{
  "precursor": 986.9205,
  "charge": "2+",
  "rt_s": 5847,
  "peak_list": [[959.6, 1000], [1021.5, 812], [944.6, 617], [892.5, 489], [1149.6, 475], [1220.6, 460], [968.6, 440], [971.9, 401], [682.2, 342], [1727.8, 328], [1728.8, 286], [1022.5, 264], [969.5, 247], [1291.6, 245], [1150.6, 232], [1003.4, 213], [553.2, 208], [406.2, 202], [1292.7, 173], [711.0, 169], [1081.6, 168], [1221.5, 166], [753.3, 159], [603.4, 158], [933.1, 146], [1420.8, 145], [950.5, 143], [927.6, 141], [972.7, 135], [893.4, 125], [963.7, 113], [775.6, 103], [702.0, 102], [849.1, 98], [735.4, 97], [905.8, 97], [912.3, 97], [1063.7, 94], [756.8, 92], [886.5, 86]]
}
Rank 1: [Formyl]-FTFEEAAKEC[Carbamidomethyl]ENQDAR
Confidence: possible
Also possible: FT[Formyl]FEEAAKEC[Carbamidomethyl]ENQDAR, possible
The fragments leave the site open.
Protein's organism: Homo sapiens; Neutral mass: 1971.826 Da
Fragment matches for the first candidate: 406.2 = b3-H2O, 553.2 = b4, 603.4 = y5, 682.2 = b5, 702.0 = y12-H2O++, 711.0 = y12++, 735.4 = b6-H2O, 753.3 = b6, 775.6 = y13++, 849.1 = y14++, 892.5 = y7, 893.4 = y7 13C, 1003.4 = y8-H2O, 1021.5 = y8, 1022.5 = y8 13C, 1063.7 = b9-H2O, 1081.6 = b9, 1149.6 = y9, 1150.6 = y9 13C, 1220.6 = y10, 1221.5 = y10 13C, 1291.6 = y11, 1292.7 = y11 13C, 1420.8 = y12, 1727.8 = b14, 1728.8 = b14 13C

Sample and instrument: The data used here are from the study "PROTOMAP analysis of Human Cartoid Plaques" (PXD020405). Taxonomy: Homo sapiens. Recorded for this sample: material: carotid atherosclerotic plaque tissue; clinical group: carotid atherosclerosis; method: SDS-PAGE in-gel tryptic digest, label-free LC-MS/MS; fraction: gel band 8. Proteolytic enzyme: trypsin. Precursors were fragmented using CID. Fragment m/z values are accurate only to about 0.5.